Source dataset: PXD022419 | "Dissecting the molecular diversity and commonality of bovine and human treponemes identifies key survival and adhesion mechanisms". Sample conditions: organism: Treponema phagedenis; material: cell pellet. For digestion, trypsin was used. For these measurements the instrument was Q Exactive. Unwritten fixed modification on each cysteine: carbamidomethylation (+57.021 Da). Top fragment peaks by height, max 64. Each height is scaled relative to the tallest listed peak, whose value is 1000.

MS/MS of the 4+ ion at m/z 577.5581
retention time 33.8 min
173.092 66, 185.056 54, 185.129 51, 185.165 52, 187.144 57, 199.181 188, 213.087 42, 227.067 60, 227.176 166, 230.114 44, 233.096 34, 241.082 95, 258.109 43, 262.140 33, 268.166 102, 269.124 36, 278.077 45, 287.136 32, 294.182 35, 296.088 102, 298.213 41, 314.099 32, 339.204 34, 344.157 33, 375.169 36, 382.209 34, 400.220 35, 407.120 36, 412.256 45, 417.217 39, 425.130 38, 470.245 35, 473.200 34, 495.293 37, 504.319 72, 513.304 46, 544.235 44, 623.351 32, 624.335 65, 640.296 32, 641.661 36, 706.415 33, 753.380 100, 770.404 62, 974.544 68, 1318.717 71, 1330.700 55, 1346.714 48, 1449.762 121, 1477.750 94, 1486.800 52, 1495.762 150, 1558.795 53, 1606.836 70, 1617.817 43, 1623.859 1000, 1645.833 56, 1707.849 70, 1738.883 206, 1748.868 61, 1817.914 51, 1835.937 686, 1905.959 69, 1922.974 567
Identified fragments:
y9	974.544
y12 +PQM	1330.700
y13 +R	1486.800
y14 +H	1623.859
y15 +D	1738.883
y16 +P	1835.937
y17 +S	1922.974
y17^3	641.661
b2 +AT	173.092
y4-NH3	417.217
y14-NH3	1606.836
y16-H2O	1817.914
y17-NH3	1905.959
b3-H2O	268.166
internal-PD	213.087
Likeliest peptide: ATIVSPDHRPQMSTVRPGVMK (prob. 90%)
PTMs: none
Molecular formula: C98H167N31O29S2
Calculated mass: 2306.1987 Da
Share of listed intensity explained: 52%
Backbone bonds with an ion: 8 of 20
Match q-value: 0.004
Source protein: Electron transfer flavoprotein subunit alpha (etfA, A0A0B7GWC8)
Position in protein: 149-169
Neutral mass: 2306.203 Da
Termini: one end was not made by the enzyme
Order not fixed by the main ion series: A1-T2, I3-V4, P10-M12, S13-K21